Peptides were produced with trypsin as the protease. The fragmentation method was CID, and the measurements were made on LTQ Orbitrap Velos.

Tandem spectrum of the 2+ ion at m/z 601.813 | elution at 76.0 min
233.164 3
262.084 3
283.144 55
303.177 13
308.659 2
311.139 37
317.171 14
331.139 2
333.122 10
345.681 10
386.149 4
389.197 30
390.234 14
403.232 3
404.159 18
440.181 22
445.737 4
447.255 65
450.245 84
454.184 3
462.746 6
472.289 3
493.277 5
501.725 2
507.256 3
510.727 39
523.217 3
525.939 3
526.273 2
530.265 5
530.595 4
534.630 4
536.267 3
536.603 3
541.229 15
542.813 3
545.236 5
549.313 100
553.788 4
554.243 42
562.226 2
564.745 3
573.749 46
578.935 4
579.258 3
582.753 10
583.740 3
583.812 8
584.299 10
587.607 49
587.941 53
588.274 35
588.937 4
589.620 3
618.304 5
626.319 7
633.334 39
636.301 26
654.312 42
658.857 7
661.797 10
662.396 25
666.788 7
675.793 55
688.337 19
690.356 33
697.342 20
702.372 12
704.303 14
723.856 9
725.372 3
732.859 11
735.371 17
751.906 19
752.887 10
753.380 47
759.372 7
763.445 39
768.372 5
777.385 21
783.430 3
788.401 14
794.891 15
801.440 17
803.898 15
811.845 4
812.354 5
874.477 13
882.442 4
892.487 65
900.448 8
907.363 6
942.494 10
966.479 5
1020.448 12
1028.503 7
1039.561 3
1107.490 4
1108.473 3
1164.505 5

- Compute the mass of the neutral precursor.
  It is 1201.611 Da, since (m/z − 1.00728) × 2 gives that value.

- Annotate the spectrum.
  y2 = 303.177, y3 = 450.245, y4 = 549.313, y5 = 662.396, y6 = 763.445, y7 = 892.487, y8 = 1039.561, b2 = 311.139, b3 = 440.181, b4 = 541.229, b5 = 654.312, b6 = 753.380, b7 = 900.448, b8 = 1028.503, y7-H2O = 874.477, b4-H2O = 523.217, b5-H2O = 636.301, b6-H2O = 735.371, b7-H2O = 882.442, a2 = 283.144, a5 = 626.319

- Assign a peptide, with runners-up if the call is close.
  YFETLVFQR - secure

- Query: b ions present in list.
  b2, b3, b4, b5, b6, b7 and b8.

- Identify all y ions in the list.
  y2, y3, y4, y5, y6, y7 and y8.

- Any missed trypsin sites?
  Zero.

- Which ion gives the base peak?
  For m/z 549.313, the assignment is y4: the last 4 residues (VFQR), charge 1+.